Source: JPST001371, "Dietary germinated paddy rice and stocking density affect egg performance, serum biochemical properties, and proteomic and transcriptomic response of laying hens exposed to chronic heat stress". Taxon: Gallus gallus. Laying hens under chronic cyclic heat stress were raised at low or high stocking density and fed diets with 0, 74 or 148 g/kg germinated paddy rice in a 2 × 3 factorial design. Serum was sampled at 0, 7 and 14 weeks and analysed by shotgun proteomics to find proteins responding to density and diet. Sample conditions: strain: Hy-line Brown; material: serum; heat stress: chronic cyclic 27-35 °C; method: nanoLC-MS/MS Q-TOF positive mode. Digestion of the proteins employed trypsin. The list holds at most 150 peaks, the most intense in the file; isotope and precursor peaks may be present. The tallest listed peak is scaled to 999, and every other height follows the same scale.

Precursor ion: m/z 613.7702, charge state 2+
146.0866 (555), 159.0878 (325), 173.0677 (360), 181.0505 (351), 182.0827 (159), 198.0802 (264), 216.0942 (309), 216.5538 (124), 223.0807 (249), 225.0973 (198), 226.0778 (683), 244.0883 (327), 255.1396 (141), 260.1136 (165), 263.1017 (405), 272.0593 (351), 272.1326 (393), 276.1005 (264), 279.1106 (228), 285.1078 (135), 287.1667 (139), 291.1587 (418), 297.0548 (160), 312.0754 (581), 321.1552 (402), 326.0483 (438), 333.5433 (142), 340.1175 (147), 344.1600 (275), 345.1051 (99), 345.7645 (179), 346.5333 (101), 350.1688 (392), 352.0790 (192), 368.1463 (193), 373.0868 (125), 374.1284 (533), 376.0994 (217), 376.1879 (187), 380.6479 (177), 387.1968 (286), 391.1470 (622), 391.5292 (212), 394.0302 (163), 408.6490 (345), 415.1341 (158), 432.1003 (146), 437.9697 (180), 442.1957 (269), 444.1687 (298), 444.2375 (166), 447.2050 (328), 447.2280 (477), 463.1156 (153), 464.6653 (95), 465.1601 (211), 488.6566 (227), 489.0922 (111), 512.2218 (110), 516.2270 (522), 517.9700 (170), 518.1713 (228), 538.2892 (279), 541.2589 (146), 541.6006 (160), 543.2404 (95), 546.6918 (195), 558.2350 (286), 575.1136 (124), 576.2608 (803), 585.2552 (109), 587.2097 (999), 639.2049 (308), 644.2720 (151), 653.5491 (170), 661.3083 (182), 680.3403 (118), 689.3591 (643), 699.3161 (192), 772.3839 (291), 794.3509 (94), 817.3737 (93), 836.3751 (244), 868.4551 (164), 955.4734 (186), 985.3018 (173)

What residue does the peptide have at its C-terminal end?
Arginine, symbol R.

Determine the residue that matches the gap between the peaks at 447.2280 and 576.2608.
The gap equals 129.0328 and corresponds to glutamate (E), which has a residue mass of 129.0426.

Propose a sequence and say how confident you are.
1. QDFM(+15.99)LEASNR (prob. 99%)

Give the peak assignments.
216.09 → a2
226.08 → b2-H2O
244.09 → b2
272.13 → y2-NH3
374.13 → b3-NH3
376.19 → y3
391.15 → b3
447.23 → y4
576.26 → y5
689.36 → y6
772.38 → y7-CH4SO
836.38 → y7

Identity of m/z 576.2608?
The identity of the m/z 576.2608 peak is y5: the last 5 residues (EASNR), charge 1+.

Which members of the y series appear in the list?
y3, y4, y5, y6 and y7.

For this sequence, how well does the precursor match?
Taking 613.7771 as the calculated m/z, the error equals -11.3 ppm.

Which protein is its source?
Alpha-2-macroglobulin-like protein 1 (A2ML4, A0A8V1A5K3), residues 1284 to 1293 (other genes whose proteins hold it: 1).